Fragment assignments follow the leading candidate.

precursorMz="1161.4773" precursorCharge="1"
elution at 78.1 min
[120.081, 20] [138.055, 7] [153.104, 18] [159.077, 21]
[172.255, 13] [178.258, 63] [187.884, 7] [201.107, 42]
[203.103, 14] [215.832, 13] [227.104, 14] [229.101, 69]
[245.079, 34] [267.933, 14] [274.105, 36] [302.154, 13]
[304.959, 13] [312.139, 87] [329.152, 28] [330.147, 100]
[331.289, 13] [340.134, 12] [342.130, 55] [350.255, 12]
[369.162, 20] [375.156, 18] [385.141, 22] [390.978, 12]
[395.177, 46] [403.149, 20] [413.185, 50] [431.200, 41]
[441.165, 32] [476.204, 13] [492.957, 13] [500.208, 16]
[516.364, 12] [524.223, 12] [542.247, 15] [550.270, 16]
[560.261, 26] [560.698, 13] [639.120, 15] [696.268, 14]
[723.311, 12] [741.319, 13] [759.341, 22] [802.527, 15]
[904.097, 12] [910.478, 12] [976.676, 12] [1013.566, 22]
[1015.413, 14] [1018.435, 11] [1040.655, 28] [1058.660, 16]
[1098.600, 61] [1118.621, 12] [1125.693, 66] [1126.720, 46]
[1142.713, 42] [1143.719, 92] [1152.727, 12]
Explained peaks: 329.152 (y2 +FY) | 759.341 (y6) | 159.077 (b2 +SA) | 274.105 (b3 +D) | 403.149 (b4 +E) | 500.208 (b5 +P) | 375.156 (a4) | 120.081 (immonium F)
Best candidate: SADEPMTTFY
P(correct): 90%
Alternative assignments: none found
Mods: none | Elemental formula: C51H72N10O19S | Precursor mass error: +0.4 ppm | Explained intensity: 11% | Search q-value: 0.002 | Observed mass: 1160.470 Da | Order not fixed by the main ion series: S1-A2, M6-T8, F9-Y10

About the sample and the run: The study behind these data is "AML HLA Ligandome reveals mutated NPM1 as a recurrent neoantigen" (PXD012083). The sample material stems from Homo sapiens. The sample: clinical group: acute myeloid leukemia; extract: HLA-bound peptides (immunoprecipitation). The peptides under study were measured in the absence of a protease digestion step. The technique used to fragment the peptides was HCD.